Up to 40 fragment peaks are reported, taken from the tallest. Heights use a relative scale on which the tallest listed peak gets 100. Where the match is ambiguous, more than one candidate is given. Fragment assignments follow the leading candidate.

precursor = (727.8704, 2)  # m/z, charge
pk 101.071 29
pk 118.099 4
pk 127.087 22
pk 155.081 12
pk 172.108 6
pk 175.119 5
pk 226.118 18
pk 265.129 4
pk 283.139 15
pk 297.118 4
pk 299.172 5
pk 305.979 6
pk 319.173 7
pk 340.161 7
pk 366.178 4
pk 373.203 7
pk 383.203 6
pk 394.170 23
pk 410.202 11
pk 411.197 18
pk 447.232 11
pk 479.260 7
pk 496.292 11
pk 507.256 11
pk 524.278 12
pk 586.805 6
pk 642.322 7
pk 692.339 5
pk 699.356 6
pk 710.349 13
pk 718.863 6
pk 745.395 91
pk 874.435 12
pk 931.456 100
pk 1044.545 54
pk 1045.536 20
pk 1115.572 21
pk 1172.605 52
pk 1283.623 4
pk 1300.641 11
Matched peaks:
101.071 → immonium Q
175.119 → y1
524.278 → b5
718.863 → p-H2O 2+
931.456 → y8
1044.545 → y9
1115.572 → y10
Candidate peptides: {"[+42.0106]-AEPALLPAAQM[+15.9949]ER": "90%"}
Modifications: acetylation on the N-terminus and oxidation on M11
Theoretical neutral mass: 1453.7235 Da
Precursor error: +1.9 ppm
Explained intensity: 34%
Bonds covered: 4 of 12
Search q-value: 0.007
Observed mass: 1453.726 Da
Residues the ladder does not order: A1-P3, L6-E12

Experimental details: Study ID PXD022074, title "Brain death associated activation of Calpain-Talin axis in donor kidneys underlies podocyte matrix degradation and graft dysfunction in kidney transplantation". The origin of the sample is Homo sapiens. Sample conditions: run type: fraction series; material: kidney cortex biopsy, pooled; fraction: gel slice 07. The digesting enzyme was trypsin. Run on Q Exactive HF.